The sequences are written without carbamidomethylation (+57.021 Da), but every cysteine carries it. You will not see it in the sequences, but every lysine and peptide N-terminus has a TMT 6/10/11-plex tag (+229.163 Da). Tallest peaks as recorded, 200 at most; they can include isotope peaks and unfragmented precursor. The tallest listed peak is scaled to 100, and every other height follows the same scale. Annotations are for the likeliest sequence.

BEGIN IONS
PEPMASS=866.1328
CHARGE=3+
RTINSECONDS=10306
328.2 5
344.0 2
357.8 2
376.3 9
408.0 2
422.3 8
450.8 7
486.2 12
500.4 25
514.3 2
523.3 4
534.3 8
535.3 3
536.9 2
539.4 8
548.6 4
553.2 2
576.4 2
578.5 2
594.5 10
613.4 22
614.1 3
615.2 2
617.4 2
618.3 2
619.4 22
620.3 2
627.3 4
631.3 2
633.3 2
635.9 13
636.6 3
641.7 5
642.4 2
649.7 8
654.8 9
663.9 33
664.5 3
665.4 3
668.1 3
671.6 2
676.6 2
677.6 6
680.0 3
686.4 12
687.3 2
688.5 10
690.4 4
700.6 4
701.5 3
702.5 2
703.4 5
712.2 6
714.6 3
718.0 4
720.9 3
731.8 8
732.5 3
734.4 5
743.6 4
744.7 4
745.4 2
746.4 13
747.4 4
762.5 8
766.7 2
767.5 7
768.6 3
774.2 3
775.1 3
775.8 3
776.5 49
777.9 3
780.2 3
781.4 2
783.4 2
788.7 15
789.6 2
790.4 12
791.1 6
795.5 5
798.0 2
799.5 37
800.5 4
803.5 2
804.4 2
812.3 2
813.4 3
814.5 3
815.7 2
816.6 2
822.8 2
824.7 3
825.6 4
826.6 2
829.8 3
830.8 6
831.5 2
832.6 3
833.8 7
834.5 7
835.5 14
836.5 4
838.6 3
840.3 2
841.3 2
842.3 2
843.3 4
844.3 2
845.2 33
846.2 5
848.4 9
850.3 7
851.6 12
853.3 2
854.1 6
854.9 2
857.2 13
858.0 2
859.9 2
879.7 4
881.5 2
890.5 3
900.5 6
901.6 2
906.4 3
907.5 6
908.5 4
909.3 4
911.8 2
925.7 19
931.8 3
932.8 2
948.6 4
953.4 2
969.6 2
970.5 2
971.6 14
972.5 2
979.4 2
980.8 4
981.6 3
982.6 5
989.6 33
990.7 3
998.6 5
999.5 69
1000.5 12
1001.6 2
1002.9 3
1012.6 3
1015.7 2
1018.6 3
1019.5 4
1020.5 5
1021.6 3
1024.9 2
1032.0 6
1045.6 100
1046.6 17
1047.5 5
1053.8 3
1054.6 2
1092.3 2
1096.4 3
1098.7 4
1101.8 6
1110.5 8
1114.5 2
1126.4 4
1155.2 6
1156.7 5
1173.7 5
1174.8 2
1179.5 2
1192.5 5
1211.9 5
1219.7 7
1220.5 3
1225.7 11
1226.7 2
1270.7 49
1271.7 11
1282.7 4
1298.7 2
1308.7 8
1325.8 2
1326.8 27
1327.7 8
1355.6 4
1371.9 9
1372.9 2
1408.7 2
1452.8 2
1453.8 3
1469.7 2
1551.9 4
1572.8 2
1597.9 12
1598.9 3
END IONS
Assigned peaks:
619.4: y5
734.4: y6
835.5: y7
948.6: y8
1045.6: y9
1173.7: y10
1270.7: y11
635.9: y11++
1371.9: y12
1597.9: y14
799.5: y14++
900.5: b6
999.5: b7
500.4: b7++
1225.7: b9
613.4: b9++
1326.8: b10
663.9: b10++
1551.9: b12
776.5: b12++
989.6: b16++
790.4: y14-H2O++
1308.7: b10-H2O
654.8: b10-H2O++
971.6: a7
686.4: y12++ or a4
620.3: y5 iso1
836.5: y7 iso1
901.6: b6 iso1
1000.5: b7 iso1
1046.6: y9 iso1
1174.8: y10 iso1
1226.7: b9 iso1
1271.7: y11 iso1
1327.7: b10 iso1
1372.9: y12 iso1
1598.9: y14 iso1
Proposed peptide: RAQEEGVPETPQPLTDAFLLR - high
Modifications: only the fixed ones | Formula: C112[13C]4H187N30[15N]O36 | Intensity explained: 49% | Cleavages seen: 10 of 20 | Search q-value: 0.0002 | Organism: Rattus norvegicus | Observed mass: 2595.377 Da

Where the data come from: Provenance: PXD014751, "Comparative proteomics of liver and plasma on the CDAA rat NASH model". The material is from Rattus norvegicus. Sample details: strain: Han Wistar (RjHan:WI); time: 12 weeks on diet; diet: CDAA and CSAA animals mixed in one TMT plex. The proteins had been digested by trypsin. Instrument: Orbitrap Fusion Lumos, CID. Fragment m/z values are accurate only to about 0.5.